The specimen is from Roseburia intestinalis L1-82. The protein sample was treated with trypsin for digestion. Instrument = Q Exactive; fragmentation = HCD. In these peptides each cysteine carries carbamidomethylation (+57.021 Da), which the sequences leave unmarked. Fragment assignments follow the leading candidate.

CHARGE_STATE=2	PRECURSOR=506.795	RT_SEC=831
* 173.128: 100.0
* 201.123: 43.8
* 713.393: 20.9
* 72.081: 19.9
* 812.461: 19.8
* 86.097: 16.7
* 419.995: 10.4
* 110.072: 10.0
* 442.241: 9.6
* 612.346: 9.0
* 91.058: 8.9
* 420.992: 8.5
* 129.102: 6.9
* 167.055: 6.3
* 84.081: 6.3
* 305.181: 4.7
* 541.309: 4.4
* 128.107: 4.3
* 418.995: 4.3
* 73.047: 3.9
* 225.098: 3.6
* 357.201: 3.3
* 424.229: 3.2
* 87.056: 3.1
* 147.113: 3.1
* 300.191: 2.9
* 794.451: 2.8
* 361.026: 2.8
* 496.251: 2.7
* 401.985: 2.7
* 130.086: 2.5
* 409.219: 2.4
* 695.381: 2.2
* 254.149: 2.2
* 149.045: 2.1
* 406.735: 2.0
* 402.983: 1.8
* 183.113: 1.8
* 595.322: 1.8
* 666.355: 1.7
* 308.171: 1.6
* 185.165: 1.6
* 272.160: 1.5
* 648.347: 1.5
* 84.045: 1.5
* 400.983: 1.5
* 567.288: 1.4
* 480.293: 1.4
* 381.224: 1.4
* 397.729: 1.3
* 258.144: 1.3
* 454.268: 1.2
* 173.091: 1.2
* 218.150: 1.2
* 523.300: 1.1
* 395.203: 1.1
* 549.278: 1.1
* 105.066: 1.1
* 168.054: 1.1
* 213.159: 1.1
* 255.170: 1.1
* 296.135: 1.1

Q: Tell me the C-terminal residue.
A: Lysine, K.

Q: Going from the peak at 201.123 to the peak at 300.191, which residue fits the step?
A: Observed 99.068, residue mass 99.068, matched to valine (V).

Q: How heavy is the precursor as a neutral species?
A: 1011.575 Da, found by subtracting 1.00728 from the m/z and multiplying the difference by 2.

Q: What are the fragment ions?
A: y1 = 147.11, y2 = 218.15, y3 = 305.18, y4 = 442.24, y5 = 541.31, y6 = 612.35, y7 = 713.39, y7++ = 357.20, y8 = 812.46, y8++ = 406.74, b2 = 201.12, b3 = 300.19, y1-H2O = 129.10, y1-NH3 = 130.09, y4-H2O = 424.23, y5-H2O = 523.30, y6-NH3 = 595.32, y7-H2O = 695.38, y8-H2O = 794.45, y8-H2O++ = 397.73, b2-H2O = 183.11, b5-H2O = 454.27, a2 = 173.13, int TA = 173.09, int IV-CO = 185.17, int IV = 213.16, int HS = 225.10, int VTA-H2O = 254.15, int VTA = 272.16, int HSA = 296.14, int AVH = 308.17, int AVHS = 395.20, int TAVH = 409.22, imm V = 72.08, imm K-NH3 = 84.08, imm L/I = 86.10, imm H = 110.07

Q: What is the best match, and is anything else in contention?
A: SIVTAVHSAK - almost certain